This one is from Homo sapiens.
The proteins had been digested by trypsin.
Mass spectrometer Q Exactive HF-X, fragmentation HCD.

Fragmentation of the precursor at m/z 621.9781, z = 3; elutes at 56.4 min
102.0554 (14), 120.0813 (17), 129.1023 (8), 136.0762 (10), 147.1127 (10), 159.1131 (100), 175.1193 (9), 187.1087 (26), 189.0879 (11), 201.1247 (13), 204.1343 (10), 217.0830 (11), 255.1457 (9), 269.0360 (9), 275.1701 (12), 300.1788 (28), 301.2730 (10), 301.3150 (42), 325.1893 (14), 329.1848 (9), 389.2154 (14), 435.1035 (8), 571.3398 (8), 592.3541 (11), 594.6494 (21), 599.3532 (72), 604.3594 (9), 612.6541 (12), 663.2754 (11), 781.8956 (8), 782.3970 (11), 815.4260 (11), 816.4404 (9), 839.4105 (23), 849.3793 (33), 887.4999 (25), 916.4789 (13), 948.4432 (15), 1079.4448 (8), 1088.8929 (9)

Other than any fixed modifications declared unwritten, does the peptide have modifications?
No modification to report.

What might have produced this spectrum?
SVDFRDEVTSEPLNAGK
Probability: 0.99

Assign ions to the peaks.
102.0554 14 E immonium
120.0813 17 F immonium
129.1023 8 y1-H2O
136.0762 10 none
147.1127 10 y1
159.1131 100 a2
175.1193 9 none
187.1087 26 b2
189.0879 11 internal-TS
201.1247 13 internal-VT
204.1343 10 y2
217.0830 11 internal-SE
255.1457 9 none
269.0360 9 none
275.1701 12 y3
300.1788 28 y6++
301.2730 10 none
301.3150 42 none
325.1893 14 internal-PLN
329.1848 9 none
389.2154 14 y4
435.1035 8 none
571.3398 8 none
592.3541 11 none
594.6494 21 none
599.3532 72 y6
604.3594 9 none
612.6541 12 none
663.2754 11 none
781.8956 8 y14++
782.3970 11 y14++ M+1
815.4260 11 y8
816.4404 9 none
839.4105 23 y15++
849.3793 33 b7
887.4999 25 none
916.4789 13 y9
948.4432 15 b8
1079.4448 8 none
1088.8929 9 none

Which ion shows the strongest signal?
m/z 159.1131 is identified as a2, representing the first 2 residues (SV), charge 1+, minus CO.

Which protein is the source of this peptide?
Cartilage intermediate layer protein 1 (CILP, O75339), residues 661 to 677.

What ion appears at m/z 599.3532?
Assignment for m/z 599.3532: y6, i.e. the last 6 residues (PLNAGK), charge 1+.